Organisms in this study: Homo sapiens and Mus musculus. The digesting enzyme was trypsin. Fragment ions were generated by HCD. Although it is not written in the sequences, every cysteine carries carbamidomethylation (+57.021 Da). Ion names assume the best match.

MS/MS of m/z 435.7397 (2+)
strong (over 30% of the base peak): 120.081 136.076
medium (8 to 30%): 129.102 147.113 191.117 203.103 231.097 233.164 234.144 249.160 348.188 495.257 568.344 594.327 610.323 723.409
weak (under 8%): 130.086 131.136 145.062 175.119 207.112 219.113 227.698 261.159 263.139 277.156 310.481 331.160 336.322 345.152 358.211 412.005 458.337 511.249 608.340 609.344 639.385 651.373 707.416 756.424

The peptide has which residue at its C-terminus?
K = lysine.

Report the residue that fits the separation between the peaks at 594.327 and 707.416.
Gap 113.089: leucine or isoleucine (L/I), residue mass 113.084.

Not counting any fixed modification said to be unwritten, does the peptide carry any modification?
Negative.

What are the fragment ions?
147.11,y1 +K
261.16,y2 +N
348.19,y3 +S
594.33,y5 +FV
707.42,y6 +L
277.16,b2 +YL
610.32,b5 +FVS
129.10,y1-H2O
130.09,y1-NH3
331.16,y3-NH3
249.16,a2
120.08,imm(F)
136.08,imm(Y)

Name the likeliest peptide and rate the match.
YLFVSNK
Probability: 95%